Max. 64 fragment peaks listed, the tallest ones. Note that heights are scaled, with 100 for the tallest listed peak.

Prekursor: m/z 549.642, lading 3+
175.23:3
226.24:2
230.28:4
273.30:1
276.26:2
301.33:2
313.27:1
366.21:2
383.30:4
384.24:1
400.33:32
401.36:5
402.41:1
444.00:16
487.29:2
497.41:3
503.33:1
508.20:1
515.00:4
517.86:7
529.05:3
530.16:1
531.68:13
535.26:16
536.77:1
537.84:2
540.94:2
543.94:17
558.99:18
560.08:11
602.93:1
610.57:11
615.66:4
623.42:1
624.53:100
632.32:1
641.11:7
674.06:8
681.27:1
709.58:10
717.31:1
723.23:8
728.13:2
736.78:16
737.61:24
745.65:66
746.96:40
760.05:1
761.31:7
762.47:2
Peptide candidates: {"[TMT6plex]-ATETEK[TMT6plex]EPQR": "secure, 99%"}
Modifications: a TMT 6/10/11-plex tag on the N-terminus and a TMT 6/10/11-plex tag on K6
Theoretical neutral mass: 1645.9041 Da
Bonds covered: 5 of 9
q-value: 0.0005
From protein: Kinesin-like protein KIF1A (Kif1a, P33173)
Residues: 1557-1566
Precursor neutral mass: 1645.904 Da
Residues whose order the peaks leave open: T2-E3, T4-E5, K6-E7, P8-Q9
Peak annotations: 175.23 = y1, 400.33 = y3, 444.00 = y5^2, 558.99 = y7^2, 674.06 = y9^2, 761.31 = b5, 624.53 = b7^2, 736.78 = b9^2, 383.30 = y3-NH3, 543.94 = parent-H2O^3, 384.24 = y3-NH3 isotope, 401.36 = y3 isotope, 762.47 = b5 isotope

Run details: organism=Mus musculus. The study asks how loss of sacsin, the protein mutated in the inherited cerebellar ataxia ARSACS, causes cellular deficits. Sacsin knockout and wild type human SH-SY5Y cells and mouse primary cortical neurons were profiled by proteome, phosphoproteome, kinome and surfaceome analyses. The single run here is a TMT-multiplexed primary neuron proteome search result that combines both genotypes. The peptides come from proteins digested with trypsin. The method of fragmentation was CID. Fragment masses are of low resolution, good to about 0.5 m/z.